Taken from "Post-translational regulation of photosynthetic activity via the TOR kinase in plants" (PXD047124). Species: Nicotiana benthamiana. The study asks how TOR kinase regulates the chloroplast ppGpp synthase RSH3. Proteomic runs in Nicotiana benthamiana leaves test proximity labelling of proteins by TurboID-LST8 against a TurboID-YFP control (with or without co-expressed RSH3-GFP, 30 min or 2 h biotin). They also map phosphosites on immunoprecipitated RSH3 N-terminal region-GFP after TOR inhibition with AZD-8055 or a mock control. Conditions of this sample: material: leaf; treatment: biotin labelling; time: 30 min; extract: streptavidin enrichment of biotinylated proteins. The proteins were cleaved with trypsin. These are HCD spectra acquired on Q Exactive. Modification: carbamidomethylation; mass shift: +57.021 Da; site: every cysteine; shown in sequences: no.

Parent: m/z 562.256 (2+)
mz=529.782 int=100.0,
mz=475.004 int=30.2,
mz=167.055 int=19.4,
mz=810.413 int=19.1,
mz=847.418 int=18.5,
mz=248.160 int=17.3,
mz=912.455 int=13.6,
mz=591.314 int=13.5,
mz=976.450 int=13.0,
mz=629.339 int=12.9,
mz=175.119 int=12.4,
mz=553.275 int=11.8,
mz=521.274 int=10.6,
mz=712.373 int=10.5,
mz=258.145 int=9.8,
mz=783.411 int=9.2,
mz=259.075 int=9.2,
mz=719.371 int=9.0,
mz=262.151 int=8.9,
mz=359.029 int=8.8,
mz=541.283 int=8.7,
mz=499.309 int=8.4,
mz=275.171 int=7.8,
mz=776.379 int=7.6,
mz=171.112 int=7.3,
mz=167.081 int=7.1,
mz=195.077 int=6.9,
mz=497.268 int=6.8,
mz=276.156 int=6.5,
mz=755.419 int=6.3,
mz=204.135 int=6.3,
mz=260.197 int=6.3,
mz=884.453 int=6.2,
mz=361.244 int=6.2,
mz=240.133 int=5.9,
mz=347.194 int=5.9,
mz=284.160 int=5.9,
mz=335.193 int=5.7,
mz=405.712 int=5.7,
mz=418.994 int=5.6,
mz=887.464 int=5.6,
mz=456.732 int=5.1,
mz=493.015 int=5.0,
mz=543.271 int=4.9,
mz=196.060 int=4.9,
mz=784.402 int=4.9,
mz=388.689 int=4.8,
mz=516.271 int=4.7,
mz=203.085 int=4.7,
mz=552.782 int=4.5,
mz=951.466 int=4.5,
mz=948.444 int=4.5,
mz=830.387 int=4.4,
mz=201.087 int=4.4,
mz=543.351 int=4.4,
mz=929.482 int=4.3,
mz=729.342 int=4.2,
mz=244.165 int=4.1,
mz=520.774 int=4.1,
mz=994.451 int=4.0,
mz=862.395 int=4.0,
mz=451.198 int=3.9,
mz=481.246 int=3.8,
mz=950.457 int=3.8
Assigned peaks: 175.119 y1 +R; 262.151 y2 +S; 591.314 y5 +SLE; 719.371 y6 +Q; 847.418 y7 +Q; 994.451 y8 +M(+15.99); 830.387 y7-NH3; 976.450 y8-H2O; 259.075 b2-H2O
Interpretation: EM(+15.99)QQSLESR - 99%
Modifications: oxidation on M2 | Molecular formula: C43H74N14O19S | Theoretical neutral mass: 1122.4975 Da | Explained intensity: 16% | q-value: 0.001 | Protein: Probable inactive ATP-dependent zinc metalloprotease FTSHI 5, chloroplastic (LOC107831004, A0A1S4DLD5) | Position in protein: 375-383 | Residues the ladder does not order: S5-E7